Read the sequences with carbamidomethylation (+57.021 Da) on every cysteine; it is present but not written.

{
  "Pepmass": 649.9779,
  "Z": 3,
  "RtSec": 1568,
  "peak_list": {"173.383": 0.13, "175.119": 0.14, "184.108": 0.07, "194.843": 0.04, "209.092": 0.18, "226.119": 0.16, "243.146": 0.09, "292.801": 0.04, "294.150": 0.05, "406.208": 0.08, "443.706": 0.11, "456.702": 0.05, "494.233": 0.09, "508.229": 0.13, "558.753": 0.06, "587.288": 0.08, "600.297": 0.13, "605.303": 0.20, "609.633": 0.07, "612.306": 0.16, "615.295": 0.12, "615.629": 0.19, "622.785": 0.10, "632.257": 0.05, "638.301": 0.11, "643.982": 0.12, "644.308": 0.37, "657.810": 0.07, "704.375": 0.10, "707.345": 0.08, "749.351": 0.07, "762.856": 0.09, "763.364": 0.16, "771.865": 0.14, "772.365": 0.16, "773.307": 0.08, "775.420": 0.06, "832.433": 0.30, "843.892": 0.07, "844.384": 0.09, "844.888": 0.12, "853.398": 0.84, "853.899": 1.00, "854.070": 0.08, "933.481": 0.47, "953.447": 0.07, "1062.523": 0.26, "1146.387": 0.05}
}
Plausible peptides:
1) NKYEVDHETGAVW[Oxidation]LDR [70%]
2) anything else [30%]
Marked peaks: 175.12 [y1] | 226.12 [b2-NH3] | 243.15 [b2] | 294.15 [y4-H2O^2+] | 406.21 [b3] | 443.71 [b7^2+] | 508.23 [b8^2+] | 558.75 [b9^2+] | 600.30 [y10^2+] | 605.30 [y4] | 622.79 [b11^2+] | 643.98 [parent-H2O^3+] | 644.31 [parent-NH3^3+] | 657.81 [y11^2+] | 704.38 [y5] | 707.35 [y12^2+] | 749.35 [b6] | 762.86 [y13-H2O^2+] | 763.36 [y13-H2O^2+ M+1] | 771.87 [y13^2+] | 772.37 [y13^2+ M+1] | 775.42 [y6] | 832.43 [y7] | 844.38 [y14-H2O^2+] | 844.89 [y14-NH3^2+] | 853.40 [y14^2+] | 853.90 [y14^2+ M+1] | 933.48 [y8] | 1062.52 [y9]

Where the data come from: Derived from Ferrimicrobium acidiphilum DSM 19497. Sample conditions: strain: DSM 19497; material: cells. Protease for the digest: trypsin. Instrument: Orbitrap Fusion; fragmentation: HCD.